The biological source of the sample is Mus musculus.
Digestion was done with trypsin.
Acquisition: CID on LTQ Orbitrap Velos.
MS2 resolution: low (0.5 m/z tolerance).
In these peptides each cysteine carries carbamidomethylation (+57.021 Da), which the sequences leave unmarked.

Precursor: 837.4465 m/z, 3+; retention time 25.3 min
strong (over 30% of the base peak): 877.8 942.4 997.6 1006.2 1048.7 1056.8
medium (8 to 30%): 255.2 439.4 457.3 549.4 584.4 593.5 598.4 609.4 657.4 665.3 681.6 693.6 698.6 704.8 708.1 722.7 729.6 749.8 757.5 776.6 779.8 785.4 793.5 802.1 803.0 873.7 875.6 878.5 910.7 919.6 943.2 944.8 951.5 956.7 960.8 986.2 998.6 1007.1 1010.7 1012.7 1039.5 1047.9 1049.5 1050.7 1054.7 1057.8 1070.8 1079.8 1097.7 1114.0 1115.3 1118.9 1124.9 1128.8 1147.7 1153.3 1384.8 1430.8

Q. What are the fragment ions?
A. y5 = 584.4; y6 = 681.6; y9 = 951.5; y10 = 1048.7; y11^2 = 593.5; y13^2 = 657.4; y14 = 1384.8; y15^2 = 749.8; y18^2 = 877.8; y20^2 = 1006.2; y21^2 = 1056.8; b7 = 757.5; y19^2 or b9 = 942.4; y10 iso1 = 1049.5

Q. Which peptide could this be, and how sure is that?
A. VGELTQEANALAAGHPAQAPAINTR[Label:13C(6)15N(4)]
Est. probability: 0.99

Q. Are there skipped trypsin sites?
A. None present.

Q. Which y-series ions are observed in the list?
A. y5, y6, y9, y10, y11, y13, y14, y15, y18, y20 and y21.